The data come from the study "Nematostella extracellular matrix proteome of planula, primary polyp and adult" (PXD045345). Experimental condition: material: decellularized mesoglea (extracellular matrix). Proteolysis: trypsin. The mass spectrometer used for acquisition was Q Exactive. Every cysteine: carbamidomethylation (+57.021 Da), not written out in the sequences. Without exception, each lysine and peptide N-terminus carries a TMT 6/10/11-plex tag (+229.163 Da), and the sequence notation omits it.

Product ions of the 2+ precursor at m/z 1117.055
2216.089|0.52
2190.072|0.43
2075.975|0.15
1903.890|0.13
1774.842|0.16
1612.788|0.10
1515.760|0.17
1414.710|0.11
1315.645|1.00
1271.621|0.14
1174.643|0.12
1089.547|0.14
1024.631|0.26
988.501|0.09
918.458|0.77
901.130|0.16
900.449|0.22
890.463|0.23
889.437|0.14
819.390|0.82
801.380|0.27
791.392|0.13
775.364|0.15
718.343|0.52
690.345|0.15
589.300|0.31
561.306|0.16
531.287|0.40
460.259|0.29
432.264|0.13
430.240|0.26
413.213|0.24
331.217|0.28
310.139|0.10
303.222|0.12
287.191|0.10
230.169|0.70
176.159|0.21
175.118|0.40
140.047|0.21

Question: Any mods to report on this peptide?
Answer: No, nothing to report.

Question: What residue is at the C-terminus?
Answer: Arginine, R.

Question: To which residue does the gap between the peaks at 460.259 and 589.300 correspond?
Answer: Taking the difference yields 129.041, in agreement with glutamate (E), residue mass 129.043.

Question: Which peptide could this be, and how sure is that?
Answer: TEEETVPETVQTETPSAR
Assignment confidence: very strong

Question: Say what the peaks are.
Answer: 175.118 y1, 230.169 cleaved tag, 303.222 a1, 331.217 b1, 413.213 y4-NH3, 430.240 y4, 432.264 a2, 460.259 b2, 531.287 y5, 561.306 a3, 589.300 b3, 690.345 a4, 718.343 b4, 791.392 a5, 801.380 b5-H2O, 819.390 b5, 889.437 y8, 890.463 a6, 900.449 b6-H2O, 918.458 b6, 988.501 y9, 1089.547 y10, 1315.645 y12, 1414.710 y13, 1515.760 y14

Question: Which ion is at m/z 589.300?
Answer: Ion b3 is the peak at m/z 589.300: the first 3 residues (TEE), charge 1+.

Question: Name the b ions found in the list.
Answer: b1, b2, b3, b4, b5 and b6.

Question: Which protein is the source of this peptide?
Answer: Nucleolar protein 56 (NEMVEDRAFT_v1g170437, A7SGM6), residues 456 to 473.

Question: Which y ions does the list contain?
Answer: y1, y4, y5, y8, y9, y10, y12, y13 and y14.